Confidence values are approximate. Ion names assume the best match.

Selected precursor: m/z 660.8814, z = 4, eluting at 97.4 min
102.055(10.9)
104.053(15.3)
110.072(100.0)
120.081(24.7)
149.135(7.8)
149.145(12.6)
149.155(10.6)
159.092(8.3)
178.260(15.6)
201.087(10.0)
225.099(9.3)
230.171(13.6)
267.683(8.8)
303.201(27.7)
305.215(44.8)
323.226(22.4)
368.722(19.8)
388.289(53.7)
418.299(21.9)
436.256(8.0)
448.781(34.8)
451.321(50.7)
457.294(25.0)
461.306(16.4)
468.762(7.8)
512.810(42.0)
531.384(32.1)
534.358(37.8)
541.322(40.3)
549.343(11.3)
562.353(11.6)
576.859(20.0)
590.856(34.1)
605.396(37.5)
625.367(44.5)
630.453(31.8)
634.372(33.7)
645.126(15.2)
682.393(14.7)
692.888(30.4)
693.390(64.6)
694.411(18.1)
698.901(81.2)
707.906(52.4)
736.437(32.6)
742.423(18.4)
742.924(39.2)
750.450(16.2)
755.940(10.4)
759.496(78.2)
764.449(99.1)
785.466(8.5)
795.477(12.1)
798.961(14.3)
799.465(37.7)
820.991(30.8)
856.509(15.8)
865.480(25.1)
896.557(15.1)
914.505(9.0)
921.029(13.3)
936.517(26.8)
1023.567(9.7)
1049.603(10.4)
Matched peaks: 451.321: y(1)+ +K(tmtpro), 418.299: b(1)+ +(tmtpro)-L, 531.384: b(2)+ +L, 630.453: b(3)+ +V, 759.496: b(4)+ +E, 896.557: b(5)+ +H, 448.781: b(5)++, 512.810: b(6)++ +Q, 541.322: b(7)++ +G, 590.856: b(8)++ +V, 634.372: b(9)++ +S, 707.906: b(10)++ +F, 764.449: b(11)++ +L, 820.991: b(12)++ +L, 856.509: b(13)++ +A, 921.029: b(14)++ +E, 736.437: y(4)-CH4SO+, 865.480: y(5)-CH4SO+, 936.517: y(6)-CH4SO+, 1049.603: y(7)-CH4SO+, 625.367: b(9)-H2O++, 698.901: b(10)-H2O++, 755.940: b(11)-NH3++, 201.087: internal AE, 102.055: Imm-E, 104.053: Imm-M, 110.072: Imm-H, 120.081: Imm-F, 305.215: cleaved tag
Sequence: (tmtpro)-LLVEHQGVSFLLAEM(ox)AMK(tmtpro)
Confidence: about even, 50%
Lower-ranked matches: (tmtpro)-LLVEHQGVSFLLAEMAM(ox)K(tmtpro) (less likely, 35%)
Localization is not certain.
From protein: Medium-chain specific acyl-CoA dehydrogenase, mitochondrial (Acadm, P45952)
Protein's organism: Mus musculus
Measured neutral mass: 2639.496 Da

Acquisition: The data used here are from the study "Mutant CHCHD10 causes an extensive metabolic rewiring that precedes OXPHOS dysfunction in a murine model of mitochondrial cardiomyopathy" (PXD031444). Species sampled: Mus musculus. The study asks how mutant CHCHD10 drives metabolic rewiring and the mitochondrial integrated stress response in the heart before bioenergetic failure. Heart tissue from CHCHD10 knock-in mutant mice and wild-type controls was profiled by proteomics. The sample: material: heart. The digestion used trypsin. Fragmentation: HCD; instrument: Orbitrap Fusion Lumos.